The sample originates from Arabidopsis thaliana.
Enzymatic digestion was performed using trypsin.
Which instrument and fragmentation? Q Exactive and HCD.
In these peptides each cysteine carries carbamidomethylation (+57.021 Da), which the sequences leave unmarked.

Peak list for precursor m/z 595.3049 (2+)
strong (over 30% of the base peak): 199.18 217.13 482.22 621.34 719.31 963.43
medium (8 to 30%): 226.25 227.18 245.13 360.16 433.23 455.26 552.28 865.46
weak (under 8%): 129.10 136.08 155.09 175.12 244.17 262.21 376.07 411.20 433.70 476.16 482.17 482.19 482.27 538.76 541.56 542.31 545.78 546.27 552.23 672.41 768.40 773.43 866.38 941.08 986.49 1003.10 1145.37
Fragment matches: y2 (244.17), y4 (455.26), y6 (719.31), y6^2 (360.16), y7 (866.38), y7^2 (433.70), y8 (963.43), y8^2 (482.22), y9^2 (538.76), b2 (227.18), y1-H2O (129.10), y6-H3PO4 (621.34), y7-H3PO4 (768.40), y8-H3PO4 (865.46), y8-H3PO4^2 (433.23), a2 (199.18), internal PF-CO (217.13), internal PF (245.13), internal PS[+79.9663]PN (476.16)
Assignment: LLPFPS[+79.9663]PNPK - 99%
Theoretical neutral mass: 1188.5944 Da
Share of listed intensity explained: 84%
Measured neutral mass: 1188.595 Da
Residues whose order the peaks leave open: P5-S6, P7-N8, P9-K10